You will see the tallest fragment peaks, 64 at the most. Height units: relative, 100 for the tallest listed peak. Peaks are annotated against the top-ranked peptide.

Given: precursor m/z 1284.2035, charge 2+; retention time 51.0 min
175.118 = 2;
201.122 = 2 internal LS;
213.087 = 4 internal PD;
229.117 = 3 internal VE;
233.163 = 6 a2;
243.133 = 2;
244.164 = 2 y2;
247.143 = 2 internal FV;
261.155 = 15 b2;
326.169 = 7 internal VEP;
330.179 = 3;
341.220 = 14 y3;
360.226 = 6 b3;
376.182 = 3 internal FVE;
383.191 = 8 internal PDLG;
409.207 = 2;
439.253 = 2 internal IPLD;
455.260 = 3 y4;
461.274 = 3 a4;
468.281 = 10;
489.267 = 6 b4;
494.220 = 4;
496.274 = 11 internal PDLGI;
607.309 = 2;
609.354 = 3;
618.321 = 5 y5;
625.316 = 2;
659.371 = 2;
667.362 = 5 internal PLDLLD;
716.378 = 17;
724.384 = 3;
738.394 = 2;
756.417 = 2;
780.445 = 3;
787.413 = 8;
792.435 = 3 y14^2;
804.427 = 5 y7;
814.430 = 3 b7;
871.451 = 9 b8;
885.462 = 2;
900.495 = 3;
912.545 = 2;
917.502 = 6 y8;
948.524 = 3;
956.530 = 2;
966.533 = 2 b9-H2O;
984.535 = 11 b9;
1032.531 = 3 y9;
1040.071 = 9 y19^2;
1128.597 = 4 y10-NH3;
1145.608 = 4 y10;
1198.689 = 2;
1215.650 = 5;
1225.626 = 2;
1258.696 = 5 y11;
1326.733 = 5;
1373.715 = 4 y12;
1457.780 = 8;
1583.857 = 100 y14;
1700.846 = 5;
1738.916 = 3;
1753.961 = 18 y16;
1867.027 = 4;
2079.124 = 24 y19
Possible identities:
#1 IFVEPDLGIPLDLLDLSVYNPPK	high
Calculated monoisotopic mass: 2566.3934 Da | Bond coverage: 16 of 22 | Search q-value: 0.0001 | Precursor neutral mass: 2566.392 Da

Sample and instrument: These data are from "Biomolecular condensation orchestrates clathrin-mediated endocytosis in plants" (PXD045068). The sample material stems from Arabidopsis thaliana. Conditions of this sample: strain: PSB-D; material: cell suspension culture. Digestion of the proteins employed trypsin. Instrument for these spectra: Q Exactive.